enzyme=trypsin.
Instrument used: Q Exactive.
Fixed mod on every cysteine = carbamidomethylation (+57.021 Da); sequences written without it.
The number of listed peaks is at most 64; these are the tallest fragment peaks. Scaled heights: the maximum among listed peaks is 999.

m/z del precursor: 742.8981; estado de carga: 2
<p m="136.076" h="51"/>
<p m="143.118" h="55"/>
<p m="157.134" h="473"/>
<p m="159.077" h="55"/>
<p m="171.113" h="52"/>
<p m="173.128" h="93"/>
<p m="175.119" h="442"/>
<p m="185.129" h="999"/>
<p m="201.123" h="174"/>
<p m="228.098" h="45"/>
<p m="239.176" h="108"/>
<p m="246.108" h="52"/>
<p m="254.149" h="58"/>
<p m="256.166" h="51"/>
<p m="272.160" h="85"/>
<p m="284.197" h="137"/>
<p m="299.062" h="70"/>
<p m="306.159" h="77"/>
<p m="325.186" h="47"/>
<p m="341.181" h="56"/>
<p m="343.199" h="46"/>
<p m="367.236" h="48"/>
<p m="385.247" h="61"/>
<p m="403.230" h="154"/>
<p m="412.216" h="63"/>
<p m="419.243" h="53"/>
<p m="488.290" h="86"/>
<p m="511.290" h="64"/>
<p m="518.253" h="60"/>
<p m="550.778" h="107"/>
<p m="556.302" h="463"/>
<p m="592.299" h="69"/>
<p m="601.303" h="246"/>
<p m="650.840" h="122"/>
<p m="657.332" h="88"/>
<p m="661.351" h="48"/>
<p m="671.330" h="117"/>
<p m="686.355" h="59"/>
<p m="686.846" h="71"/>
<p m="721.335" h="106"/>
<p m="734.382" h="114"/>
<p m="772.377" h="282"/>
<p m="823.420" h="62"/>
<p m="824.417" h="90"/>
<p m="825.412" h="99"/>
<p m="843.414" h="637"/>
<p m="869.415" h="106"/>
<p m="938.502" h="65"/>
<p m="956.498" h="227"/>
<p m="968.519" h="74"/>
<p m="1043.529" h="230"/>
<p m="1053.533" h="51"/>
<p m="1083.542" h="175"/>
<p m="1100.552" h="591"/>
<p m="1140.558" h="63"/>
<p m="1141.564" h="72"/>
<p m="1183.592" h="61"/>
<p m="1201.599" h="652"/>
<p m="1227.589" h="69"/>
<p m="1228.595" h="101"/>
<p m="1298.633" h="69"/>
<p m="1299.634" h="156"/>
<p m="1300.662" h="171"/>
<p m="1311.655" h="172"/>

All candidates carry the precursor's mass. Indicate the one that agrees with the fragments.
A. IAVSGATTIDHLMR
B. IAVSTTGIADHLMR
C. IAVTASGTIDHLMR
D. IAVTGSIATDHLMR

D, sequence IAVTGSIATDHLMR.

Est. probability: 99%
Marked peaks:
185.129 → b2
1201.599 → y11
843.414 → y7
1100.552 → y10
157.134 → a2
556.302 → y4
175.119 → y1
772.377 → y6
601.303 → y11^2
1043.529 → y9
956.498 → y8
201.123 → internal-VT
1300.662 → y12
284.197 → b3
650.840 → y12^2
671.330 → y5
734.382 → prec-NH3^2
550.778 → y10^2
173.128 → internal-VT-CO
272.160 → internal-AVT
306.159 → y2
592.299 → y11-H2O^2
511.290 → b6-H2O
1183.592 → y11-H2O
385.247 → b4
686.355 → y13^2
254.149 → internal-AVT-H2O
159.077 → internal-TG
143.118 → internal-AV-CO
419.243 → y3
171.113 → internal-AV
246.108 → internal-TGS
367.236 → b4-H2O
228.098 → internal-TGS-H2O